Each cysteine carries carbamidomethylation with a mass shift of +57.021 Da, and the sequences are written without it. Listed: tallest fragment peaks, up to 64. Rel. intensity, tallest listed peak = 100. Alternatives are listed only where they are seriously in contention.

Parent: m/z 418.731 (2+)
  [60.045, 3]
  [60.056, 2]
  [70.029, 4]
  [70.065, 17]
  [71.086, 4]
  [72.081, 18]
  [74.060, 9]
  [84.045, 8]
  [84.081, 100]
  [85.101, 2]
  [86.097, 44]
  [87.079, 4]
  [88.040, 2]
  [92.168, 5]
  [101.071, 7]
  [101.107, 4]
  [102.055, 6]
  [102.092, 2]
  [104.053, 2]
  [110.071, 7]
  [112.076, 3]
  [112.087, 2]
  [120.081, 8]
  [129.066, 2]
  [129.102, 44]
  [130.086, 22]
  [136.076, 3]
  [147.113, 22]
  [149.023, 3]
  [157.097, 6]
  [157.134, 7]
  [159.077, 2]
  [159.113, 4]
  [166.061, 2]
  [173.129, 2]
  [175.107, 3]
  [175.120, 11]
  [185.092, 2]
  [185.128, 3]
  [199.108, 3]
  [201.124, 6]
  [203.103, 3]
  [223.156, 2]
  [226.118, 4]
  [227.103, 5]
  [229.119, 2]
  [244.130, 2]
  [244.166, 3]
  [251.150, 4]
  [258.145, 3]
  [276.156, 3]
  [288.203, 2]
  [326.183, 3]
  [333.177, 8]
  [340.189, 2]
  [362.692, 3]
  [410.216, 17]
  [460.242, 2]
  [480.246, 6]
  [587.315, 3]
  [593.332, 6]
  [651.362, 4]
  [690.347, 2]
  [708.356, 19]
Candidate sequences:
  KDLFGEK: 90%
PTMs: none
Backbone bonds with an ion: 6 of 6
Neutral mass: 835.447 Da
Identified fragments:
147.11,y1 +K
276.16,y2 +E
333.18,y3 +G
480.25,y4 +F
593.33,y5 +L
708.36,y6 +D
244.13,b2 +KD
690.35,b6
129.10,y1-H2O
130.09,y1-NH3
258.15,y2-H2O
226.12,b2-H2O
227.10,b2-NH3
340.19,b3-NH3
101.11,a1
410.22,parent-NH3^2
84.05,Imm-E-H2O
84.08,Imm-K-NH3
86.10,Imm-L/I
88.04,Imm-D
102.06,Imm-E
120.08,Imm-F

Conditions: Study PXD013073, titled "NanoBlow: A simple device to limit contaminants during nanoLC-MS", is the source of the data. In terms of species, the sample is from Mus musculus. Sample conditions: material: brain tryptic digest; dose: 100 ng peptide injected. The proteins underwent trypsin digestion. Fragment spectra were generated by HCD and measured on Q Exactive.